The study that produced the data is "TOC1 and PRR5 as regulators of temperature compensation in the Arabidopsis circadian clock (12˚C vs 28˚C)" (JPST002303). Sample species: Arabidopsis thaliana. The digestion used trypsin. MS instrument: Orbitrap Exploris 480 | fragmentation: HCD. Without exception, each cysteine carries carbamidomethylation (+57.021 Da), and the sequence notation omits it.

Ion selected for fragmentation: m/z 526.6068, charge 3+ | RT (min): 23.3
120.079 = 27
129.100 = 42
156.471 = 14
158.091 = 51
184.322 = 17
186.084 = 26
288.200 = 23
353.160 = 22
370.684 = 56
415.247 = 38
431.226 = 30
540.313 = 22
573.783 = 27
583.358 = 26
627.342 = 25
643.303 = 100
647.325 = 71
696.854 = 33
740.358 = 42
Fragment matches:
| m/z | ion |
|---|---|
| 120.079 | imm F |
| 158.091 | a2 |
| 186.084 | b2 |
| 288.200 | y2 |
| 415.247 | y6++ |
| 573.783 | y9++ |
| 647.325 | y10++ |
| 696.854 | y11++ |
Candidate: NAVFSDDKRQELR 0.90
Modified residues: none; Molecular formula: C66H108N22O23; Monoisotopic mass: 1576.7958 Da; Precursor mass error: +1.8 ppm; Intensity explained: 43%; Cleavages seen: 5 of 12; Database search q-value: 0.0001; Measured neutral mass: 1576.799 Da; Residues whose order the peaks leave open: N1-A2, S5-D7, K8-E11, L12-R13